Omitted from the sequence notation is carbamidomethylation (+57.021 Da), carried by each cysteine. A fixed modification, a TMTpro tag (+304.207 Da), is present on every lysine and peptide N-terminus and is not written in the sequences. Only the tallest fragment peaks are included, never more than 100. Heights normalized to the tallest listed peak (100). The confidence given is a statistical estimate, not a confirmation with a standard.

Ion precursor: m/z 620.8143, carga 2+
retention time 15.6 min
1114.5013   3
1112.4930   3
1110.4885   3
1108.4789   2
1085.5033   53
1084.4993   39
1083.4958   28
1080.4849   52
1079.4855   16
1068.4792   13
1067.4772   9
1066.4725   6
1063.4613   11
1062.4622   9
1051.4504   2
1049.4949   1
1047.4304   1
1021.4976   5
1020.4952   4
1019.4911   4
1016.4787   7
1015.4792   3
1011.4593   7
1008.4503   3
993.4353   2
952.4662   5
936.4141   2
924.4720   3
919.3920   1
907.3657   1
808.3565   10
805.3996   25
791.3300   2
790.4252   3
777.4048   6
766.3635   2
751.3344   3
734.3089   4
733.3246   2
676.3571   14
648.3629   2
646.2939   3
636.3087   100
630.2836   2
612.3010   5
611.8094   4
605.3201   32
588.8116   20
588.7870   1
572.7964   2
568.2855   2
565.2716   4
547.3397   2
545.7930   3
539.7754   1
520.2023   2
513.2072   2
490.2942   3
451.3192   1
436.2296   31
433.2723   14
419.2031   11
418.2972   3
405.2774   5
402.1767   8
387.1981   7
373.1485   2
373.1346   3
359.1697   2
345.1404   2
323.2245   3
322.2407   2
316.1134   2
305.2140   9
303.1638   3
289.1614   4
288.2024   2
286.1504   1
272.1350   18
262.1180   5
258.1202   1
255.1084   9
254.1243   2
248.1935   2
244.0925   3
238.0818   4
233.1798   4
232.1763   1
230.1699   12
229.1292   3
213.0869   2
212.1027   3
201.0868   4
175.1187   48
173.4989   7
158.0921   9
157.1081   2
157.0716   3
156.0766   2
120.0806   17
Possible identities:
- QGDAEFNR [0.99]
Chemical formula: C46[13C]7H82N14[15N]2O18
Theoretical neutral mass: 1239.6169 Da
Intensity explained: 49%
Cleavages seen: 7 of 7
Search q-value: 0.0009
Observed mass: 1239.614 Da
Fragment ions:
m/z 175.1187: y1
m/z 289.1614: y2
m/z 436.2296: y3
m/z 565.2716: y4
m/z 636.3087: y5
m/z 751.3344: y6
m/z 808.3565: y7
m/z 433.2723: b1
m/z 490.2942: b2
m/z 605.3201: b3
m/z 676.3571: b4
m/z 805.3996: b5
m/z 952.4662: b6
m/z 157.1081: y1-H2O
m/z 158.0921: y1-NH3
m/z 272.1350: y2-NH3
m/z 419.2031: y3-NH3
m/z 733.3246: y6-H2O
m/z 734.3089: y6-NH3
m/z 791.3300: y7-NH3
m/z 405.2774: a1
m/z 648.3629: a4
m/z 777.4048: a5
m/z 924.4720: a6
m/z 611.8094: p-H2O++
m/z 612.3010: p-NH3++
m/z 201.0868: int(AE)
m/z 244.0925: int(GDA)
m/z 262.1180: int(FN)
m/z 316.1134: int(DAE)
m/z 373.1346: int(GDAE)
m/z 120.0806: immonium F
m/z 305.2140: tag ion

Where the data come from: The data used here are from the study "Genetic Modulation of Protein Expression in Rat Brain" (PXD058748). Sampled organism(s): Rattus norvegicus. Recorded for this sample: material: whole brain. The digesting enzyme was trypsin. The spectra come from Orbitrap Fusion, and fragmentation was by HCD.